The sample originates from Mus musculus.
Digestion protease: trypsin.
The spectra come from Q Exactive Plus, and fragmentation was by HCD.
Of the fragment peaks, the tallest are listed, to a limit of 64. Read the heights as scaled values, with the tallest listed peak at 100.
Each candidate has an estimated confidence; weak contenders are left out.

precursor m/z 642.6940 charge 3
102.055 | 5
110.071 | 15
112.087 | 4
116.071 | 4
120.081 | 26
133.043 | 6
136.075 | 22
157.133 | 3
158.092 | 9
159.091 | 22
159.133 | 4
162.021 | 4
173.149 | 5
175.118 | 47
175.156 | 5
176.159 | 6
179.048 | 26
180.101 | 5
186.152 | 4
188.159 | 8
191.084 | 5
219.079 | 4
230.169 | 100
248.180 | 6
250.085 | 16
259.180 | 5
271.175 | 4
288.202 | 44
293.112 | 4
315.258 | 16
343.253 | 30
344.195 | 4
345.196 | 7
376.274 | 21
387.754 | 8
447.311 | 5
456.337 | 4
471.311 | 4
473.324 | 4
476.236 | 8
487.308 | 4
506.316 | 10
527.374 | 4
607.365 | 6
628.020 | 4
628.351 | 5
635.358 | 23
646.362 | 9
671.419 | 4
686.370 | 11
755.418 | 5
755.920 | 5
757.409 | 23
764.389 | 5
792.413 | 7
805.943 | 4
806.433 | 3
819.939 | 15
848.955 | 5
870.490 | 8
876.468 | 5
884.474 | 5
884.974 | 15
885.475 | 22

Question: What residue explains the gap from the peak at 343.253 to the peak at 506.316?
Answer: Gap: 163.063 | Match: tyrosine (Y) | Residue mass: 163.063

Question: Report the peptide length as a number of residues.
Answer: The peptide is 11 residues long.

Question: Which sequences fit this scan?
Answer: [TMT6plex]-LYEWTTEK[TMT6plex]ELR (99%)

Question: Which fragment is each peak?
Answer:
imm E 102.055
imm R-NH3 112.087
imm Y 136.075
y1-NH3 158.092
imm W 159.091
y1 175.118
cleaved tag 230.169
y2-NH3 271.175
y2 288.202
a1 315.258
b1 343.253
y4^2 387.754
b2 506.316
a3 607.365
b3 635.358
y8^2 646.362
b8^2 755.418
b8^2 isotope 755.920
y10^2 792.413
b9^2 819.939

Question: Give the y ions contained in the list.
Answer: y1, y2, y4, y8 and y10.

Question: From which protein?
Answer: DNA damage-binding protein 1 (Ddb1, Q3U1J4), residues 890 to 900.

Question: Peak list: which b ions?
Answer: b1, b2, b3, b8 and b9.

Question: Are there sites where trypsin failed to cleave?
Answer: Cleavage was missed after K8, for a total of 1.